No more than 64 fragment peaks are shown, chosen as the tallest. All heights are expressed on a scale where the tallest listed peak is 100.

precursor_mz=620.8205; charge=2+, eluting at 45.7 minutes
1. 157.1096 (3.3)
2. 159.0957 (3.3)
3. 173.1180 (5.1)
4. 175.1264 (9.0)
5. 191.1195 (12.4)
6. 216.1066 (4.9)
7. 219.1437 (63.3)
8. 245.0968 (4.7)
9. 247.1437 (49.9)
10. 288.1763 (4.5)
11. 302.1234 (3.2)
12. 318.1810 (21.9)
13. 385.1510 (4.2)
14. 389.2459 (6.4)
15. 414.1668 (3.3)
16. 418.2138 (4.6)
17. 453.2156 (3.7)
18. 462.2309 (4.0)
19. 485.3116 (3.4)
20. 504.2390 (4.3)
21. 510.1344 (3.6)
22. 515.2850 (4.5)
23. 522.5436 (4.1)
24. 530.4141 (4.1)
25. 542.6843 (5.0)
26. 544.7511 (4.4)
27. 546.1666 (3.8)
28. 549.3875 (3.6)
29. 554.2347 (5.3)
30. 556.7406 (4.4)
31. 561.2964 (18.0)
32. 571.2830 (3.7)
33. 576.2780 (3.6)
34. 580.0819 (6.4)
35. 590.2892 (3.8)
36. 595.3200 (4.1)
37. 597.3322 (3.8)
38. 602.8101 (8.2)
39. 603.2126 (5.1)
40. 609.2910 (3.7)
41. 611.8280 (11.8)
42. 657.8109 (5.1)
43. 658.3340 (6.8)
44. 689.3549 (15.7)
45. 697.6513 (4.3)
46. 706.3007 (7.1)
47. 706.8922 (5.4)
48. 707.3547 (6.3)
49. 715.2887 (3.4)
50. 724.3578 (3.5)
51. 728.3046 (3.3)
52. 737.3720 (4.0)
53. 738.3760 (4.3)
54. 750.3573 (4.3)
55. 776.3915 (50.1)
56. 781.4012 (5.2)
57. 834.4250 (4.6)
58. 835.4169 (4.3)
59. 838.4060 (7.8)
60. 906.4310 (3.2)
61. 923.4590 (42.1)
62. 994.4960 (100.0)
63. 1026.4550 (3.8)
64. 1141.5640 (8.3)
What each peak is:
* 389.2459 = y3+ +TLR
* 561.2964 = y5+ +GD
* 689.3549 = y6+ +Q
* 776.3915 = y7+ +S
* 923.4590 = y8+ +F
* 462.2309 = y8++
* 994.4960 = y9+ +A
* 1141.5640 = y10+ +F
* 571.2830 = y10++
* 247.1437 = b2+ +VF
* 318.1810 = b3+ +A
* 737.3720 = b7+
* 157.1096 = y1-H2O+
* 906.4310 = y8-NH3+
* 453.2156 = internal FAFS
Best candidate: VFAFSQGDTLR
Chance of being right: 99%
Monoisotopic mass: 1239.6248 Da; Mass error: +1.3 ppm; Cleavages seen: 8 of 10; Protein: RNA recognition motif-containing protein (TGME49_240710, S8FAJ1); Position in protein: 396-406; Species: Toxoplasma gondii; Observed mass: 1239.626 Da

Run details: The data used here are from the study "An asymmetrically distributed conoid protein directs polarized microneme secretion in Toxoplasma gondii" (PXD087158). This one is from Toxoplasma gondii ME49. Protease: trypsin.